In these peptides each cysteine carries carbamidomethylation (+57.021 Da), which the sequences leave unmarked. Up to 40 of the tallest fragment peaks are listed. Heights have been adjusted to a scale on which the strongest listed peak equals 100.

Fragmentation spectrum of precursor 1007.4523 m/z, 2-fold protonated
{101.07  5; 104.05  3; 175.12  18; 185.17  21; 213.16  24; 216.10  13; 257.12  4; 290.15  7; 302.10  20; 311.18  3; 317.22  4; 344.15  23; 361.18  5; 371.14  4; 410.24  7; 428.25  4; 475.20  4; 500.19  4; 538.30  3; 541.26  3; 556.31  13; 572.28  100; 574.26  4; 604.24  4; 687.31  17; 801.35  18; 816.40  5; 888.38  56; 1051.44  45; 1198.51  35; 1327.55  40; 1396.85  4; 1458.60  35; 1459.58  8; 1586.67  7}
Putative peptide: VLSQQMEFYSNDPNADR - confident
Modified residues: none
Molecular formula: C85H128N24O31S
Calculated mass: 2012.8898 Da
Backbone bonds with an ion: 13 of 16
Measured neutral mass: 2012.890 Da
Order not fixed by the main ion series: V1-L2, S3-Q4, P13-N14
Assigned peaks: 101.07 Imm-Q; 104.05 Imm-M; 175.12 y1; 185.17 a2; 213.16 b2; 216.10 SQ internal; 257.12 QQ internal; 290.15 y2; 344.15 y3-NH3; 361.18 y3; 410.24 b4-H2O; 428.25 b4; 475.20 SQQM internal; 538.30 b5-H2O; 556.31 b5; 572.28 y5; 687.31 y6; 801.35 y7; 816.40 b7; 888.38 y8; 1051.44 y9; 1198.51 y10; 1327.55 y11; 1458.60 y12; 1586.67 y13

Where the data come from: The sample was sourced from Arabidopsis thaliana. The digest was prepared with trypsin. The measurements used Q Exactive HF as the mass spectrometer and HCD for fragmentation.